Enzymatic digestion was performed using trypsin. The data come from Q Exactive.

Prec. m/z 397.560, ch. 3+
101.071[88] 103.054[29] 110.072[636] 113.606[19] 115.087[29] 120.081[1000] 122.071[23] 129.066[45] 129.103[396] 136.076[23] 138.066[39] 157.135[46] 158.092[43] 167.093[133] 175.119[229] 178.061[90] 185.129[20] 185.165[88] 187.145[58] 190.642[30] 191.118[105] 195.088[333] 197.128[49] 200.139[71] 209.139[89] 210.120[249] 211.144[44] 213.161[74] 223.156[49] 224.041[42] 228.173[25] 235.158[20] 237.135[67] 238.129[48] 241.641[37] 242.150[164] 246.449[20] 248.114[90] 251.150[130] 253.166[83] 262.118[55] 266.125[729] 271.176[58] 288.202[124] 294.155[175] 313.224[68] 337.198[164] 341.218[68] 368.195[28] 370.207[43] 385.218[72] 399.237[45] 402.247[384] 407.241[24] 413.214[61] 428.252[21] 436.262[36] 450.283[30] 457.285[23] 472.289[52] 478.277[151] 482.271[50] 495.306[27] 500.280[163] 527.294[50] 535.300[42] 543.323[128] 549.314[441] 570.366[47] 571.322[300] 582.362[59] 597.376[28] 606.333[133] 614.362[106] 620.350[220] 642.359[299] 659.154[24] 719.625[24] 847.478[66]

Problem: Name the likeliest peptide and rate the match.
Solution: IRETAAFNLR
Match confidence: 0.99
Other candidates: none

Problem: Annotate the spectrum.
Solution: 175.119 [y1+] | 288.202 [y2+] | 402.247 [y3+] | 549.314 [y4+] | 620.350 [y5+] | 399.237 [b3+] | 500.280 [b4+] | 571.322 [b5+] | 642.359 [b6+] | 158.092 [y1-NH3+] | 271.176 [y2-NH3+] | 385.218 [y3-NH3+] | 253.166 [b2-NH3+] | 191.118 [b3-H2O++] | 482.271 [b4-H2O+] | 241.641 [b4-H2O++] | 472.289 [a4+] | 543.323 [a5+] | 614.362 [a6+] | 120.081 [imm. F]

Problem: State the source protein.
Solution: UPF0354 protein YtpQ (ytpQ, O34496), residues 148 to 157.

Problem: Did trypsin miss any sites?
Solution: 1 (after R2).